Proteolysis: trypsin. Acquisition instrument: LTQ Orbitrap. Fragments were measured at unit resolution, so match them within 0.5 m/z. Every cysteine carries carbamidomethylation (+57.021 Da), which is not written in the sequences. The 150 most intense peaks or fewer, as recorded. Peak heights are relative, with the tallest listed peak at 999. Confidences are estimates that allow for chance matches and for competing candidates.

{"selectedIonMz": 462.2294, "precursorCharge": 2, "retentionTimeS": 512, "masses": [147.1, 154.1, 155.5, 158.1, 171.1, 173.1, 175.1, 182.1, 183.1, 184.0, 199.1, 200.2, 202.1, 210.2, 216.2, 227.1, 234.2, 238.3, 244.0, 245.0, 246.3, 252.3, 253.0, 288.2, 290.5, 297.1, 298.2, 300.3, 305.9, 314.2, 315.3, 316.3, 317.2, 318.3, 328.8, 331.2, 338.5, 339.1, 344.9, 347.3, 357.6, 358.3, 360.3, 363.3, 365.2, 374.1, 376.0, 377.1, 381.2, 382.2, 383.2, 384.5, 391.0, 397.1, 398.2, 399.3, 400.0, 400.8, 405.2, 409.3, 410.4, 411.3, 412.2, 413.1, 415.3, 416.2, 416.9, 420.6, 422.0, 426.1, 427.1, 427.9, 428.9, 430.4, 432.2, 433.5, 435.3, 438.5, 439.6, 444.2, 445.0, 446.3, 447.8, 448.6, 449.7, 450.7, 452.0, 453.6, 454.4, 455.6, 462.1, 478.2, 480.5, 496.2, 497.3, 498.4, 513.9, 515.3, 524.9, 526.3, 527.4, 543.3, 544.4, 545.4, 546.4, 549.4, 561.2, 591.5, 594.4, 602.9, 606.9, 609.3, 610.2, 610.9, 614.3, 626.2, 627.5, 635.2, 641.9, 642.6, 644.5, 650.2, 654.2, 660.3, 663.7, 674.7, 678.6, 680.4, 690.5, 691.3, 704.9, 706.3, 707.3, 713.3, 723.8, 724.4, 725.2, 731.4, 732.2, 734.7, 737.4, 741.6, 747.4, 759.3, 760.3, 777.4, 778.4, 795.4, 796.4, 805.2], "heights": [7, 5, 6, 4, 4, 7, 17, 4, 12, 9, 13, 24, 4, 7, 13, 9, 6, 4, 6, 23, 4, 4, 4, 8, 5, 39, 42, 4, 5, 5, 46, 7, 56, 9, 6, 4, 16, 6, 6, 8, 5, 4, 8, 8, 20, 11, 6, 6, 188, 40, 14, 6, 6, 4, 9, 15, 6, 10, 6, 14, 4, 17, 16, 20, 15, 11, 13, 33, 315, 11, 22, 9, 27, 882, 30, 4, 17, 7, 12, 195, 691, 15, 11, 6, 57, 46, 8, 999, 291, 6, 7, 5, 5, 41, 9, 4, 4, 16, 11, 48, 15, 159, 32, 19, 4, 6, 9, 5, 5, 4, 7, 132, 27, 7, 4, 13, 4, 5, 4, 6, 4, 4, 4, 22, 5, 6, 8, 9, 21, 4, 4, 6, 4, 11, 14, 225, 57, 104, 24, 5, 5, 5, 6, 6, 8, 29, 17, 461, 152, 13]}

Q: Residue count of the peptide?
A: Its length is 8 residues.

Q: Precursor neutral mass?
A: 922.444 Da, calculated as (m/z − 1.00728) × 2.

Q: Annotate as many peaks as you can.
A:
- 381.2: y3
- 496.2: y4
- 609.3: y5
- 724.4: y6
- 795.4: y7
- 200.2: b2
- 315.3: b3
- 543.3: b5
- 690.5: b6
- 297.1: b3-H2O
- 298.2: b3-NH3
- 526.3: b5-NH3
- 453.6: parent-H2O 2+
- 382.2: y3 13C
- 497.3: y4 13C
- 527.4: b5-NH3 13C
- 544.4: b5 13C
- 610.2: y5 13C
- 725.2: y6 13C
- 796.4: y7 13C

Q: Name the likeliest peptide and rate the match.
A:
1. KADIDM[Oxidation]SK [firm, 99%]